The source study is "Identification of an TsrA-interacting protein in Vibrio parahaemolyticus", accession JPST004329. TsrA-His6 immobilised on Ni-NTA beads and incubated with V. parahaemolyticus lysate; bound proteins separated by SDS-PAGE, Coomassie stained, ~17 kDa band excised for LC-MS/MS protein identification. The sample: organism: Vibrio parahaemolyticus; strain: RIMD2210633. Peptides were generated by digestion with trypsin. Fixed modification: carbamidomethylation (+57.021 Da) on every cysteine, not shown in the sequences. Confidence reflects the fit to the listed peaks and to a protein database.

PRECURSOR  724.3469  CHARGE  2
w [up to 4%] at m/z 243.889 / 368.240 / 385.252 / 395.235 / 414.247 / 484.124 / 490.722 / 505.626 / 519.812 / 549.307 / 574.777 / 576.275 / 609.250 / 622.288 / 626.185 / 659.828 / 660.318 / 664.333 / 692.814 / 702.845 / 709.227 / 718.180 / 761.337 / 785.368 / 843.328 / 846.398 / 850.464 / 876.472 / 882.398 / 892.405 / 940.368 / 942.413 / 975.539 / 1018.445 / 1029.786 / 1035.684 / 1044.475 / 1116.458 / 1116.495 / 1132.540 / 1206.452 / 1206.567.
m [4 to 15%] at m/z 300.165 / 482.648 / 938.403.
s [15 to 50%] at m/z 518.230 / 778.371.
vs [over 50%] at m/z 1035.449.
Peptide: ELGLPCNDSSVTR (prob. 99%)
PTMs: only the fixed ones; Elemental formula: C58H98N18O23S; Share of listed intensity explained: 62%; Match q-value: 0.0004; Observed mass: 1446.679 Da; Order not shown by the fragments: L2-G3, S9-R13
Matched peaks: 549.307 y5, 664.333 y6, 778.371 y7, 938.403 y8, 1035.449 y9, 518.230 y9^2, 574.777 y10^2, 659.828 y12^2, 761.337 y7-17, 1018.445 y9-17, 395.235 b4-18